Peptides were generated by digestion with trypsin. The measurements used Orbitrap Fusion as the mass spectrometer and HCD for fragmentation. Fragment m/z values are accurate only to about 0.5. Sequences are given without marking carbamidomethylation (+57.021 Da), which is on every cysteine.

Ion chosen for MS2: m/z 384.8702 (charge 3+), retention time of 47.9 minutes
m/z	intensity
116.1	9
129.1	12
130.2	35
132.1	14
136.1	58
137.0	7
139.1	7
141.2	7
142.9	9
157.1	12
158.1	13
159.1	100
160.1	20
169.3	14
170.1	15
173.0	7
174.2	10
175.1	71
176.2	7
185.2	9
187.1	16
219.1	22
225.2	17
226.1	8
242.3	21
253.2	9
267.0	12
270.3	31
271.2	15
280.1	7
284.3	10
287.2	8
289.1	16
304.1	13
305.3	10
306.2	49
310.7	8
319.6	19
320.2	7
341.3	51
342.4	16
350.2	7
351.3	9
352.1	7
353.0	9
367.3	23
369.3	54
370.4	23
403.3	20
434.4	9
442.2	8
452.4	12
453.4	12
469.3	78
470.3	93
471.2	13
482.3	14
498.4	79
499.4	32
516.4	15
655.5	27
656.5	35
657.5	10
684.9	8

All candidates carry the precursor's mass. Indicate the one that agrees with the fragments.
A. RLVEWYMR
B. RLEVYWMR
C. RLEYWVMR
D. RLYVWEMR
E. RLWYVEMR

A, which is RLVEWYMR. Number of matched b and y ions: 11 for A, 6 for B, 5 for C, 7 for D and 5 for E.

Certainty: 0.99
Fragment ions: 136.1 is imm(Y), 157.1 is y1-H2O, 159.1 is imm(W), 175.1 is y1, 185.2 is b3(2+), 242.3 is a2, 253.2 is b2-NH3, 270.3 is b2, 306.2 is y2, 341.3 is a3, 351.3 is b3-H2O, 369.3 is b3, 442.2 is y6(2+), 469.3 is y3, 498.4 is b4, 499.4 is b4 iso1